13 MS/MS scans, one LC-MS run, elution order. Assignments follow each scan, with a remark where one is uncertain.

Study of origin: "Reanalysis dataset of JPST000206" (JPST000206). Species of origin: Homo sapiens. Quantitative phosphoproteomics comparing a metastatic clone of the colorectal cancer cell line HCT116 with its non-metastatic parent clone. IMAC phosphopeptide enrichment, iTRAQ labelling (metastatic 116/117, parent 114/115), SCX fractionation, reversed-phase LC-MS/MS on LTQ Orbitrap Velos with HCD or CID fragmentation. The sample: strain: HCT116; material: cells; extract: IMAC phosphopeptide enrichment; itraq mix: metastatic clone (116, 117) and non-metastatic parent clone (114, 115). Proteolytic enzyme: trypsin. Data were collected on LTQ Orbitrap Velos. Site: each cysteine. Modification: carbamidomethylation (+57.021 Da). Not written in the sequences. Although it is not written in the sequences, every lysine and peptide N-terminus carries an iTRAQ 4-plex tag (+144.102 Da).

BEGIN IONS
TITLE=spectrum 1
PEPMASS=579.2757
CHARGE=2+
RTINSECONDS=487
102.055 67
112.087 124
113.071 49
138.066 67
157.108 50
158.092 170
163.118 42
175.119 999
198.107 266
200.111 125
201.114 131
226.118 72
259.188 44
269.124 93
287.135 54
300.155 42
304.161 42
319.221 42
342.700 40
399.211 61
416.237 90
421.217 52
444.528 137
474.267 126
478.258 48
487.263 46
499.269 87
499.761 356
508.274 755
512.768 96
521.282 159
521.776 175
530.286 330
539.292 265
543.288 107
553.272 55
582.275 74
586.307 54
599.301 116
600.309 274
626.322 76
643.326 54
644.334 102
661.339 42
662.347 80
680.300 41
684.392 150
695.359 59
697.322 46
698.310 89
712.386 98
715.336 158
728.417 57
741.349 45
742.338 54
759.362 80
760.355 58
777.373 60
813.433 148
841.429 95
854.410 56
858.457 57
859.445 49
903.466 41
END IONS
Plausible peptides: {"RDTS[+79.9663]GLER": "probable", "RDT[+79.9663]SGLER": "outside chance"}
Elemental formula: C40[13C]3H77N15[15N]O19P
Protein: Pinin (PNN, Q9H307)
Ions assigned for the leading candidate:
102.055,immonium E
112.087,immonium R-NH3
157.108,y1-H2O
158.092,y1-NH3
175.119,y1
287.135,y2-NH3
300.155,GLE internal
304.161,y2
399.211,b2-NH3
416.237,b2
474.267,y4
499.269,b3-H2O
530.286,p-H3PO4++
543.288,y5-H3PO4
586.307,b4-H3PO4
643.326,b5-H3PO4
644.334,y6-H3PO4
759.362,y7-H3PO4
760.355,y7-H3PO4 iso1

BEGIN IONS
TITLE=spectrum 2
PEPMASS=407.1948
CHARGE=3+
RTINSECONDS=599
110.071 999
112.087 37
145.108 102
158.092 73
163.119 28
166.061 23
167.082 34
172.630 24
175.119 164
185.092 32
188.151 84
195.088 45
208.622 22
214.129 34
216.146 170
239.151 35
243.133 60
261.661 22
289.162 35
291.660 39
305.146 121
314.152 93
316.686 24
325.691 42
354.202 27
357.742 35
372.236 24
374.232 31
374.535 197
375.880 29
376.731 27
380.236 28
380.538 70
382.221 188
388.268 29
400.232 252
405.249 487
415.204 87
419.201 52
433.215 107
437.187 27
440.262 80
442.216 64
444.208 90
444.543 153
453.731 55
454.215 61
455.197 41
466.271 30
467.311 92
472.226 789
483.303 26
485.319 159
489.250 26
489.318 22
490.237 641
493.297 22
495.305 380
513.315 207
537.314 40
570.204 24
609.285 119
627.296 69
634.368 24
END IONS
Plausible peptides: {"APSIHGGS[+79.9663]GGR": "probable", "APS[+79.9663]IHGGSGGR": "outside chance"}
Elemental formula: C44[13C]3H79N17[15N]O18P
Protein: Keratin, type I cytoskeletal 19 (KRT19, P08727)
Ions assigned for the leading candidate:
110.071,immonium H
112.087,immonium R-NH3
145.108,cleaved tag
158.092,y1-NH3
167.082,PS-H2O internal
175.119,y1
185.092,PS internal
188.151,a1
195.088,HG internal
214.129,y2-H2O
216.146,b1
289.162,y3
305.146,y7-H3PO4++
316.686,b5-H2O++
325.691,b5++
354.202,b6++
372.236,a3
374.535,p-H3PO4+++
382.221,b3-H2O
400.232,b3
415.204,y5-H3PO4
453.731,y10-H3PO4++
472.226,y6-H3PO4
485.319,a4
495.305,b4-H2O
513.315,b4
570.204,y6
609.285,y7-H3PO4

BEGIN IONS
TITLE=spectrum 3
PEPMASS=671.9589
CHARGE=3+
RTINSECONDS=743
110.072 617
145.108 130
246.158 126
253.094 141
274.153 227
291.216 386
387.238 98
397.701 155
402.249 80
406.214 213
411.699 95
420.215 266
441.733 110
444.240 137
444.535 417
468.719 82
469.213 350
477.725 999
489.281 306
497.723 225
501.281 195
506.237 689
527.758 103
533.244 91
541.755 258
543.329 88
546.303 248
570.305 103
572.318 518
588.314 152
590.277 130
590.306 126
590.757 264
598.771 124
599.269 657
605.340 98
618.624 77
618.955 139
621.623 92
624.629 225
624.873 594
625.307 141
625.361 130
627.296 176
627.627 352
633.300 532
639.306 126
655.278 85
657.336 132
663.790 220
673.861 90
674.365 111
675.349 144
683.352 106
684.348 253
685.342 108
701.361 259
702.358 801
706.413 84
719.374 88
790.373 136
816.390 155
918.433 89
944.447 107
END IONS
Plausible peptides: {"ELNSNHDGADETS[+79.9663]EK": "probable", "ELNSNHDGADET[+79.9663]SEK": "outside chance"}
Elemental formula: C72[13C]6H125N22[15N]2O36P
Protein: Isoform 2 of Protein SET (SET, Q01105-2)
Ions assigned for the leading candidate:
110.072,immonium H
145.108,cleaved tag
246.158,a1
253.094,HD internal
274.153,b1
291.216,y1
387.238,b2
402.249,y2-H2O
411.699,b6-NH3++
420.215,b6++
468.719,b7-H2O++
469.213,b7-NH3++
477.725,b7++
489.281,y3-H3PO4
497.723,b8-NH3++
501.281,b3
506.237,b8++
533.244,b9-NH3++
541.755,b9++
570.305,b4-H2O
588.314,b4
590.757,b10-NH3++
599.269,b10++
639.306,p-H3PO4+++
655.278,b11-NH3++
663.790,b11++
674.365,a5
684.348,b5-H2O
685.342,b5-H2O iso1
702.358,b5
719.374,y5-H3PO4

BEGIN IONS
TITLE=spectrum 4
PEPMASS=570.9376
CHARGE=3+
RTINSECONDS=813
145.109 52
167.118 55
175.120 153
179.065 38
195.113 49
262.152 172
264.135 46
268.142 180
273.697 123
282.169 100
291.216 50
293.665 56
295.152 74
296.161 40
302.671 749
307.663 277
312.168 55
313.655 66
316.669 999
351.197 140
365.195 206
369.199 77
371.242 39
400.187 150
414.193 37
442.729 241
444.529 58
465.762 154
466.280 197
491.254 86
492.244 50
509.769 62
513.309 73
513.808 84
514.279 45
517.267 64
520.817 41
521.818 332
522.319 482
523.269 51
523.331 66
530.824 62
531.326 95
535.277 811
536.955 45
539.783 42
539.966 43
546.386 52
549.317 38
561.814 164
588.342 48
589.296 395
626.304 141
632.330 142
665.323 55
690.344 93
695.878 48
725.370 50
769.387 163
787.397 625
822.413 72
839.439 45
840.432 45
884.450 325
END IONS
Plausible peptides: {"HSPS[+79.9663]PPPPTPTESR": "probable", "HS[+79.9663]PSPPPPTPTESR": "outside chance"}
Elemental formula: C68[13C]3H112N20[15N]O26P
Protein: SWI/SNF complex subunit SMARCC1 (SMARCC1, Q92922)
Ions assigned for the leading candidate:
145.109,cleaved tag
167.118,PP-CO internal
175.120,y1
195.113,PP internal
262.152,y2
268.142,b4-H3PO4++
282.169,b1
295.152,y5++
296.161,PPT internal
316.669,b5-H3PO4++
365.195,b6-H3PO4++
369.199,b2
442.729,y8++
491.254,y9++
492.244,y4
535.277,b4-H3PO4
539.783,y10++
589.296,y5
632.330,b5-H3PO4
690.344,y6
769.387,y7-H2O
787.397,y7
884.450,y8

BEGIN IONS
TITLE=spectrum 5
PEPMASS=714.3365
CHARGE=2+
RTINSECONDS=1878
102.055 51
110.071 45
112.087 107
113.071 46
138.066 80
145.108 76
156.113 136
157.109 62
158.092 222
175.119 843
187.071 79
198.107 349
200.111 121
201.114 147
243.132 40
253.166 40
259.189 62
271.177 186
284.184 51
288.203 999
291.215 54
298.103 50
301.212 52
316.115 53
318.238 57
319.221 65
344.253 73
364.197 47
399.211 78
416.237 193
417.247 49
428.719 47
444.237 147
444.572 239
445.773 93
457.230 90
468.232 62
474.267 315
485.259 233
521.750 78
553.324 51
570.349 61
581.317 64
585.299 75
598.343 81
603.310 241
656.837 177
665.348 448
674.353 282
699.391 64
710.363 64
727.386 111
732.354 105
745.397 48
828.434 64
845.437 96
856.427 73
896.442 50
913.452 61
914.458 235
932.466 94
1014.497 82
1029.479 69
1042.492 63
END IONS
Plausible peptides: {"RDS[+79.9663]LEEGELR": "secure"}
Elemental formula: C52[13C]3H95N17[15N]O24P
Ions assigned:
102.055,immonium E
112.087,immonium R-NH3
145.108,cleaved tag
157.109,y1-H2O
158.092,y1-NH3
175.119,y1
187.071,EG internal
243.132,LE internal
271.177,y2-NH3
288.203,y2
298.103,EEG-H2O internal
301.212,b1
316.115,EEG internal
364.197,b5-H3PO4++
399.211,b2-NH3
416.237,b2
417.247,y3
428.719,b6-H3PO4++
474.267,y4
485.259,b3-H3PO4
521.750,b8-H3PO4++
585.299,y5-H2O
598.343,b4-H3PO4
603.310,y5
665.348,p-H3PO4++
727.386,b5-H3PO4
732.354,y6
845.437,y7
856.427,b6-H3PO4
913.452,b7-H3PO4
914.458,y8-H3PO4
1029.479,y9-H3PO4
1042.492,b8-H3PO4

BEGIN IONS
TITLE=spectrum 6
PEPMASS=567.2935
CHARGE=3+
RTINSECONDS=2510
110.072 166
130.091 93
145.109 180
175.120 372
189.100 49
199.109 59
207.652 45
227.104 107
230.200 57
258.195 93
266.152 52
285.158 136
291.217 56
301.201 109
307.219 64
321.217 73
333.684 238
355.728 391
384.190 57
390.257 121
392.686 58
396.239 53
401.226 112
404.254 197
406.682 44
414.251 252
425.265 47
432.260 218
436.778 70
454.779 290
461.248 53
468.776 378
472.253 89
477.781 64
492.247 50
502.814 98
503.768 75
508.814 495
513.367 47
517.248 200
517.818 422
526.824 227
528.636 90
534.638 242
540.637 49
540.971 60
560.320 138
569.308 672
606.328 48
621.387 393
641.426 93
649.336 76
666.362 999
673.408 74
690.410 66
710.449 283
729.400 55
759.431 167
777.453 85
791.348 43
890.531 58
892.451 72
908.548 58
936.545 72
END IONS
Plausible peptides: {"LRVQS[+79.9663]PEPPAPER": "secure"}
Elemental formula: C68[13C]3H119N21[15N]O24P
Protein: Protein scribble homolog (SCRIB, Q14160)
Ions assigned:
145.109,cleaved tag
175.120,y1
199.109,PE-CO internal
207.652,b2++
227.104,PE internal
230.200,a1
258.195,b1
266.152,PPA internal
285.158,y5++
321.217,b4++
333.684,y6++
355.728,b5-H3PO4++
384.190,y3-NH3
404.254,b6-H3PO4++
468.776,b7-H3PO4++
472.253,y4
492.247,PEPPA internal
513.367,b3
534.638,p-H3PO4+++
569.308,y5
641.426,b4
649.336,y6-NH3
666.362,y6
710.449,b5-H3PO4
892.451,y8
936.545,b7-H3PO4

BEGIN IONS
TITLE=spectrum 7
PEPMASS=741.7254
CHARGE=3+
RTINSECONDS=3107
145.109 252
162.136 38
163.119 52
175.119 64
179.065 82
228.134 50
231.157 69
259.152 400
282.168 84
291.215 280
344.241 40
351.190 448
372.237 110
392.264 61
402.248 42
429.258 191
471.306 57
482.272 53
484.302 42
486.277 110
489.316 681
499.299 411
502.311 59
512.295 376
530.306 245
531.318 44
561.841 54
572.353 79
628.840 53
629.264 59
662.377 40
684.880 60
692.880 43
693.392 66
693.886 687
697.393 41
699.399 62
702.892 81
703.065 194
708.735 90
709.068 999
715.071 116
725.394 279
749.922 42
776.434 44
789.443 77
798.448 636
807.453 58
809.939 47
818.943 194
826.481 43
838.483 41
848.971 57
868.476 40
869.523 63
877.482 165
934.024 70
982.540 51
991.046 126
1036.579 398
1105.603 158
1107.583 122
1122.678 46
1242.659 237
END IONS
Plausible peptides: {"NLGTPTSSTPRPSIT[+79.9663]PTK": "secure"}
Elemental formula: C87[13C]6H160N25[15N]2O33P
Protein: Phospholipid transfer protein C2CD2L (C2CD2L, O14523)
Ions assigned:
145.109,cleaved tag
231.157,a1
259.152,b1
291.215,y1
344.241,a2
372.237,b2
392.264,y2
429.258,b3
471.306,y3-H2O
489.316,y3
502.311,a4
512.295,b4-H2O
530.306,b4
531.318,b4 iso1
561.841,y9-H3PO4++
572.353,y4-H3PO4
628.840,b11++
699.399,y12-H3PO4++
709.068,p-H3PO4+++
749.922,y13-H3PO4++
798.448,y14-H3PO4++
818.943,b15-H3PO4++
848.971,y15-H3PO4++
869.523,y7-H3PO4
877.482,y16-H3PO4++
934.024,y17-H3PO4++
1122.678,y9-H3PO4

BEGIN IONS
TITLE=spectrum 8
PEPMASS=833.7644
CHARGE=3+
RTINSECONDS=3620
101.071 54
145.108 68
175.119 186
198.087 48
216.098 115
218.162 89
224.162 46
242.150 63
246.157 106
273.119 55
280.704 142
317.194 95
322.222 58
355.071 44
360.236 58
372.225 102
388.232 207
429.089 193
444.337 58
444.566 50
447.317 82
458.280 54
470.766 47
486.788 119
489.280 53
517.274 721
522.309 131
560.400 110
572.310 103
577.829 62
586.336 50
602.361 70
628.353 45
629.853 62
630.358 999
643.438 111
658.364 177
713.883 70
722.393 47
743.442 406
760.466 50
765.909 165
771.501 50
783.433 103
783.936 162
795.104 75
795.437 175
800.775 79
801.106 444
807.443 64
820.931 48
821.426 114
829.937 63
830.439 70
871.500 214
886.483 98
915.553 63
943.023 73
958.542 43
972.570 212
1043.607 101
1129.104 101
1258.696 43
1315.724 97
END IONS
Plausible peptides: {"TAAELLQSQGSQAGGSQT[+79.9663]LKR": "probable"}
Elemental formula: C95[13C]6H176N31[15N]2O38P
Protein: Septin-6 (SEPTIN6, Q14141)
Ions assigned:
101.071,immonium Q
145.108,cleaved tag
175.119,y1
198.087,QS-H2O internal
216.098,QS internal
218.162,a1
224.162,y2++
242.150,LQ internal
246.157,b1
273.119,SQG internal
280.704,y3++
317.194,b2
322.222,y4-H3PO4++
360.236,a3
388.232,b3
447.317,y2
458.280,y7-H3PO4++
486.788,y8-H3PO4++
489.280,a4
517.274,b4
522.309,y9-H3PO4++
560.400,y3
586.336,y10-H3PO4++
602.361,a5
629.853,y11-H3PO4++
630.358,b5
643.438,y4-H3PO4
658.364,y12-H3PO4++
722.393,y13-H3PO4++
743.442,b6
765.909,y14-H3PO4++
771.501,y5-H3PO4
801.106,p-H3PO4+++
829.937,y15-H3PO4++
830.439,y15-H3PO4++ iso1
871.500,b7
886.483,y16-H3PO4++
915.553,y7-H3PO4
943.023,y17-H3PO4++
958.542,b8
972.570,y8-H3PO4
1043.607,y9-H3PO4
1258.696,y11-H3PO4
1315.724,y12-H3PO4

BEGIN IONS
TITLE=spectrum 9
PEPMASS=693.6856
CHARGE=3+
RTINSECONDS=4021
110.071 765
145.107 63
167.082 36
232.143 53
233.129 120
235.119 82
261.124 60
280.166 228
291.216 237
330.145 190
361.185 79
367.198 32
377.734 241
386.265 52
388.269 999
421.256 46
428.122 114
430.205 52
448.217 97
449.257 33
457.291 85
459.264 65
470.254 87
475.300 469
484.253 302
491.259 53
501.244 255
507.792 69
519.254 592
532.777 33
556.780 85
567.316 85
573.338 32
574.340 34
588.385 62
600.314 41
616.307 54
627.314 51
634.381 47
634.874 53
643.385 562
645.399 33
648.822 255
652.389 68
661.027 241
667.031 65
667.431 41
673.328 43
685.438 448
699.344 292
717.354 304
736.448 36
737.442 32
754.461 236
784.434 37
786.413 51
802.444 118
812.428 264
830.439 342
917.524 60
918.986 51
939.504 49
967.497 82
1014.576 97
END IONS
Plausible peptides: {"SESAPTLHPYS[+79.9663]PLSPK": "secure"}
Elemental formula: C85[13C]6H144N21[15N]2O30P
Protein: RelA-associated inhibitor (PPP1R13L, Q8WUF5)
Ions assigned:
110.071,immonium H
145.107,cleaved tag
232.143,b1
233.129,PY-CO internal
235.119,HP internal
261.124,PY internal
291.216,y1
361.185,b2
377.734,y6-H3PO4++
388.269,y2
428.122,PYS[+79.9663] internal
430.205,b3-H2O
448.217,b3
449.257,PTLH internal
457.291,y3-H2O
459.264,y7-H3PO4++
475.300,y3
484.253,b8++
491.259,a4
501.244,b4-H2O
507.792,y8-H3PO4++
519.254,b4
532.777,b9++
556.780,y8++
588.385,y4
616.307,b5
648.822,b11-H3PO4++
661.027,p-H3PO4+++
667.431,y5-H2O
685.438,y5
699.344,b6-H2O
717.354,b6
754.461,y6-H3PO4
802.444,a7
812.428,b7-H2O
830.439,b7
917.524,y7-H3PO4
939.504,a8
967.497,b8
1014.576,y8-H3PO4

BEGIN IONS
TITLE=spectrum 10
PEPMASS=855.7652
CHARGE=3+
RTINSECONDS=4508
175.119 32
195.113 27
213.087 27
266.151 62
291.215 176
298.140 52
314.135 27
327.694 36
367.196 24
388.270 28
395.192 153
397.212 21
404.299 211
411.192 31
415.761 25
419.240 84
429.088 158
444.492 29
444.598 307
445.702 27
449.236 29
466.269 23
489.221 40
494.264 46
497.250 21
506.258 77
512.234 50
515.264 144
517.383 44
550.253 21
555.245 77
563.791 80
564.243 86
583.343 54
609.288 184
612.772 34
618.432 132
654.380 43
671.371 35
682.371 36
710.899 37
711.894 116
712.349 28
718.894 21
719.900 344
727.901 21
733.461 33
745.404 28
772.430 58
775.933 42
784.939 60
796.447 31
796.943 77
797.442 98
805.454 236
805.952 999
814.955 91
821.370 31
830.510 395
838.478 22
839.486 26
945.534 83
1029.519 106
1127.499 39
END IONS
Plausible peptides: {"RVNS[+79.9663]ASSSNPPAEVDPDTILK": "favoured", "RVNSASS[+79.9663]SNPPAEVDPDTILK": "outside chance", "RVNSAS[+79.9663]SSNPPAEVDPDTILK": "outside chance"}
Protein: Polymerase delta-interacting protein 3 (POLDIP3, Q9BY77)
Ions assigned for the leading candidate:
266.151,PPA internal
291.215,y1
298.140,PAE internal
314.135,PDT internal
327.694,b5-H3PO4++
395.192,PPAE internal
397.212,PAEV internal
404.299,y2
411.192,b6-H2O++
415.761,y6++
494.264,PPAEV internal
512.234,PAEVD internal
515.264,b9-H3PO4++
517.383,y3
555.245,b9-H2O++
563.791,b10-H3PO4++
583.343,b4-H3PO4
609.288,PPAEVD internal
612.772,b10++
618.432,y4
654.380,b5-H3PO4
671.371,y11++
710.899,y12-H2O++
712.349,b13-H3PO4++
719.900,y12++
733.461,y5
830.510,y6
945.534,y7
1029.519,b9-H3PO4
1127.499,b9

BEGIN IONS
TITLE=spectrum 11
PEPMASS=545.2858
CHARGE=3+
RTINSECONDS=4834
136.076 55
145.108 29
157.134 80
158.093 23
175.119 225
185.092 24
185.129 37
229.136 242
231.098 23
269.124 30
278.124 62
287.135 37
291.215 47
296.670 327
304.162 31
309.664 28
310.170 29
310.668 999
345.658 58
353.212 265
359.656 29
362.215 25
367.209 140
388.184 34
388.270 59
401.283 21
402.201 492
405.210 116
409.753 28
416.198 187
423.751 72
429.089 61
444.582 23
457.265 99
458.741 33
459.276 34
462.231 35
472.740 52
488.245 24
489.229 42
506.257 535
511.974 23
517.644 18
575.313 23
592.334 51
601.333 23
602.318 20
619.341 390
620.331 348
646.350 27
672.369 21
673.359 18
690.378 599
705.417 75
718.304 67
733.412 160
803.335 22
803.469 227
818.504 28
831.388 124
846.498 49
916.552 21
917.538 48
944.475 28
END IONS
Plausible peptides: {"RSS[+79.9663]YLLAITTER": "uncertain", "RS[+79.9663]SYLLAITTER": "uncertain"}
Protein: Rho GTPase-activating protein 23 (ARHGAP23, Q9P227)
Ions assigned for the leading candidate:
136.076,immonium Y
145.108,cleaved tag
157.134,LA-CO internal
158.093,y1-NH3
175.119,y1
185.129,LA internal
229.136,b3-H3PO4++
231.098,TE internal
278.124,b3++
287.135,y2-NH3
304.162,y2
310.668,b4-H3PO4++
359.656,b4++
367.209,b5-H3PO4++
388.184,y3-NH3
405.210,y3
416.198,b5++
423.751,b6-H3PO4++
457.265,b3-H3PO4
472.740,b6++
488.245,y4-H2O
489.229,y4-NH3
506.257,y4
601.333,y5-H2O
602.318,y5-NH3
619.341,y5
620.331,b4-H3PO4
672.369,y6-H2O
690.378,y6
718.304,b4
733.412,b5-H3PO4
803.469,y7
831.388,b5
846.498,b6-H3PO4
916.552,y8
917.538,b7-H3PO4
944.475,b6

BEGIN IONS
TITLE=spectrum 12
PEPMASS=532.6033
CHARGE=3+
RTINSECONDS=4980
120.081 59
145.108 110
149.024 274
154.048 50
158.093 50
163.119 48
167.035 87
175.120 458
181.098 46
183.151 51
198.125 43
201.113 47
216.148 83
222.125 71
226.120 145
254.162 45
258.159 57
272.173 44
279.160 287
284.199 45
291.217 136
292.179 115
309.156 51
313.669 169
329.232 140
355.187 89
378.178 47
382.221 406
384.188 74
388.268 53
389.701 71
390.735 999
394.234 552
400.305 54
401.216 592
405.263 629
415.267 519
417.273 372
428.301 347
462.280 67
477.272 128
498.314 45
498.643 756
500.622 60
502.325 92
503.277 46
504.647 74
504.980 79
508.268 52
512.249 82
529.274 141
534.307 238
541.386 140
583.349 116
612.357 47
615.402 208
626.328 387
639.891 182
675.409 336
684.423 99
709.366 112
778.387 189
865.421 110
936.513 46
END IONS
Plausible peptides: {"FLPISST[+79.9663]PQPER": "probable"}
Elemental formula: C66[13C]3H111N17[15N]O23P
Protein: Protein spire homolog 1 (SPIRE1, Q08AE8)
Ions assigned:
120.081,immonium F
145.108,cleaved tag
158.093,y1-NH3
175.120,y1
201.113,y3++
292.179,b1
313.669,y5++
355.187,y6-H3PO4++
384.188,y3-NH3
401.216,y3
405.263,b2
512.249,y4-NH3
529.274,y4
615.402,b4
626.328,y5
684.423,b5-H2O
709.366,y6-H3PO4

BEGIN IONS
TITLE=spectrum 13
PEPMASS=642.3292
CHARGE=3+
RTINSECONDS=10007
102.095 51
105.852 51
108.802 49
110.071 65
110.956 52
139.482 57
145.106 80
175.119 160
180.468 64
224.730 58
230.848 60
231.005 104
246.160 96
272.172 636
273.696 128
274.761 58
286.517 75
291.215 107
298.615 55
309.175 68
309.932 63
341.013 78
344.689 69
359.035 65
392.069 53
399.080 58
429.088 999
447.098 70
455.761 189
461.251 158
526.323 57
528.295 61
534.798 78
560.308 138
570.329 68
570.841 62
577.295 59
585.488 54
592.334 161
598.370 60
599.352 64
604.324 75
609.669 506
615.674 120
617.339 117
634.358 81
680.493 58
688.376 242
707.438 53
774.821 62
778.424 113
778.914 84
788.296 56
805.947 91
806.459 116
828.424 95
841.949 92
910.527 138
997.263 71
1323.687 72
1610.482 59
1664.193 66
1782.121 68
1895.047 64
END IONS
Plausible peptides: {"TSQVGAASAPAKES[+79.9663]PR": "secure"}
Elemental formula: C72[13C]6H134N23[15N]2O29P
Protein: Treacle protein (TCOF1, Q13428)
Ions assigned:
145.106,cleaved tag
175.119,y1
246.160,b1
272.172,y2
455.761,y7-H3PO4++
461.251,b3
534.798,y9-H3PO4++
560.308,b4
570.329,y10-H3PO4++
609.669,p-H3PO4+++
617.339,b5
634.358,y12-H3PO4++
688.376,b6
778.424,b14-H3PO4++
778.914,b14-H3PO4++ iso1
828.424,b8-H2O
910.527,y7-H3PO4